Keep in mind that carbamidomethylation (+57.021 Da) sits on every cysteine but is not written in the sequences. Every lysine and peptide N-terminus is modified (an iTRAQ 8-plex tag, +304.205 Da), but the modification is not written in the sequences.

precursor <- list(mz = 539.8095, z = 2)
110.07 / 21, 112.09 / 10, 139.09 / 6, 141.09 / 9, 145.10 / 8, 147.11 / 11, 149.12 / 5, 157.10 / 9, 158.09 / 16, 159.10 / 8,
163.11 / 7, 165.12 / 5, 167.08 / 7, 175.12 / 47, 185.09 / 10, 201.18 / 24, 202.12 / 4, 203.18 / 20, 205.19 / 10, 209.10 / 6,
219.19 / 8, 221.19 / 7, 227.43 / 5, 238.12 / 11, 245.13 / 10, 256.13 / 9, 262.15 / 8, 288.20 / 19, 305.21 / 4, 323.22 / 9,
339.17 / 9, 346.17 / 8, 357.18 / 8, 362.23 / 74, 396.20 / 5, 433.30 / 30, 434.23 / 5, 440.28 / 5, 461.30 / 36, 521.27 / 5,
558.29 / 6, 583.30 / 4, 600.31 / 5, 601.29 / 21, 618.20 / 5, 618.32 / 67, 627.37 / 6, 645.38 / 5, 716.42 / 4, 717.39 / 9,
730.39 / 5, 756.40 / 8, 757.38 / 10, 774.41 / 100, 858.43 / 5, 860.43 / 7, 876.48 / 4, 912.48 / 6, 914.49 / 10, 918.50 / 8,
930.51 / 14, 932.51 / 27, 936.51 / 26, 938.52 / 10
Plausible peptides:
  GVPSATSR	high
Modified residues: only the fixed ones
Monoisotopic mass: 1077.6085 Da
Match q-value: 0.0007
Observed mass: 1077.604 Da
Annotated peaks: 112.09 [Imm-R-NH3]; 158.09 [y1-NH3+]; 175.12 [y1+]; 238.12 [int. PSA-H2O]; 245.13 [y2-NH3+]; 256.13 [int. PSA]; 262.15 [y2+]; 346.17 [y3-NH3+]; 357.18 [int. PSAT]; 362.23 [b1+]; 433.30 [a2+]; 434.23 [y4+]; 461.30 [b2+]; 521.27 [y5+]; 600.31 [y6-H2O+]; 601.29 [y6-NH3+]; 618.32 [y6+]; 627.37 [b4-H2O+]; 645.38 [b4+]; 716.42 [b5+]; 717.39 [y7+]

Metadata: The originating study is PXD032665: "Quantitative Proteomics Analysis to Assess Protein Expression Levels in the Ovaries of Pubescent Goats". Sampled organism(s): Capra hircus. Digestion enzyme: trypsin. The spectra were recorded on Q Exactive HF.